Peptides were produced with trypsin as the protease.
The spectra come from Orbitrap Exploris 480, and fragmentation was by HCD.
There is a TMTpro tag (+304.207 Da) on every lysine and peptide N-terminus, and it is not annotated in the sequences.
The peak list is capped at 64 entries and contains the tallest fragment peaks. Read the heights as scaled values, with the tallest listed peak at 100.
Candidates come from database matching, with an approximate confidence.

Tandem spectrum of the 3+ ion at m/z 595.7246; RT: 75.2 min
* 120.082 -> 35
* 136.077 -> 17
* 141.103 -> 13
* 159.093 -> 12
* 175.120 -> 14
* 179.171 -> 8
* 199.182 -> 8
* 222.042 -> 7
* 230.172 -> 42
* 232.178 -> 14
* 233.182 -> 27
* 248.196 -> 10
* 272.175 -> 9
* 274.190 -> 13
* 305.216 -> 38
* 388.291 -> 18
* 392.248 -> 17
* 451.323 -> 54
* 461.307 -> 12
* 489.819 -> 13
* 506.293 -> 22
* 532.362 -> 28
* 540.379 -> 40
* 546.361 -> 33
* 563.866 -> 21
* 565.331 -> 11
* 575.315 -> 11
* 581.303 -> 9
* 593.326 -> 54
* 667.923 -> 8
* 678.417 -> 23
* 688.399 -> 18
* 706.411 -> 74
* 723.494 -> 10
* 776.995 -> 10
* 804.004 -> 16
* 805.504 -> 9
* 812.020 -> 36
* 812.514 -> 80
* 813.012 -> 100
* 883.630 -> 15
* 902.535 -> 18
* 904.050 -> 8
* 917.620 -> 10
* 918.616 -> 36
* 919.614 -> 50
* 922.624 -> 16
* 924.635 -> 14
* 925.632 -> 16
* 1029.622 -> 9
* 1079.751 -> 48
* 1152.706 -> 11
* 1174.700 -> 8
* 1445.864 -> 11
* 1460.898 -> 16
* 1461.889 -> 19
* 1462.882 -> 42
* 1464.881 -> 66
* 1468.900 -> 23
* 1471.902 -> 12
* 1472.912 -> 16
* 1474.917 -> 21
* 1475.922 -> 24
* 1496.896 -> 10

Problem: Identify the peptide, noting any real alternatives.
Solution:
1) SNSLPVKK 99%

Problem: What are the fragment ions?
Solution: 706.411 -> b4, 451.323 -> y1, 593.326 -> b3, 1079.751 -> y4, 540.379 -> y4(2+), 305.216 -> tag ion, 678.417 -> a4, 506.293 -> b2, 688.399 -> b4-18, 902.535 -> b6, 392.248 -> b1, 883.630 -> y2, 575.315 -> b3-18, 565.331 -> a3, 667.923 -> b7(2+)

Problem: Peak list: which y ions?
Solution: y1, y2 and y4.

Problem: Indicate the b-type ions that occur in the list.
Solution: b1, b2, b3, b4, b6 and b7.

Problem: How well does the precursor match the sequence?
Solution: The error is +10.0 ppm, given a calculated m/z of 595.7187.